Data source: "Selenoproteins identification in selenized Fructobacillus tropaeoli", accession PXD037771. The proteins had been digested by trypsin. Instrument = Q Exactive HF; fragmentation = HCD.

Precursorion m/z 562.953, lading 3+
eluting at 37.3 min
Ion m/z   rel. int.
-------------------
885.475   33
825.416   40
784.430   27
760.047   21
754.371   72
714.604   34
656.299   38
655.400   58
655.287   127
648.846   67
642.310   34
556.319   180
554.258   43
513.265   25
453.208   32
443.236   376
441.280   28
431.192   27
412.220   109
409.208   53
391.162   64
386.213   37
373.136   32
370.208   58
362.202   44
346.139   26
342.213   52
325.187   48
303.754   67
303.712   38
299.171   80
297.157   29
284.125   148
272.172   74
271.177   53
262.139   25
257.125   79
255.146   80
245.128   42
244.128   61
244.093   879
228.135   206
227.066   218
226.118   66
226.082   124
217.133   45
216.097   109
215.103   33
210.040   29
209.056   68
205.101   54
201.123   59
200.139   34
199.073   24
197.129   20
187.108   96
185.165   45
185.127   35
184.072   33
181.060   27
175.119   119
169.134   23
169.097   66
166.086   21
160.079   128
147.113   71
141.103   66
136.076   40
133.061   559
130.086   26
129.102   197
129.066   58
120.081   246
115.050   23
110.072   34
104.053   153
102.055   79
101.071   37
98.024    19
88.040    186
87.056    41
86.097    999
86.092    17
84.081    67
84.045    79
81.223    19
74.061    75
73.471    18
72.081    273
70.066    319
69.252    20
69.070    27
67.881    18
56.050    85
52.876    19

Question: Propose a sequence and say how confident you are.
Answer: DQFPADKTEVIGNPR
Est. probability: 0.99

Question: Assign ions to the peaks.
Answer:
175.119  y1+
272.172  y2+
386.213  y3+
443.236  y4+
556.319  y5+
784.430  y7+
885.475  y8+
648.846  y12++
244.093  b2+
391.162  b3+
255.146  y2-NH3+
226.082  b2-H2O+
227.066  b2-NH3+
642.310  b12-H2O++
88.040  a1+
216.097  a2+
141.103  int PA-CO
169.097  int PA
217.133  int FP-CO
244.128  int DK
245.128  int FP
284.125  int PAD
412.220  int PADK
431.192  int FPAD
513.265  int PADKT
70.066  Imm-P
72.081  Imm-V
74.061  Imm-T
84.045  Imm-E-H2O
84.081  Imm-K-NH3
86.097  Imm-L/I
87.056  Imm-N
101.071  Imm-Q
102.055  Imm-E
120.081  Imm-F

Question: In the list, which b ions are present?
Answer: b2 and b3.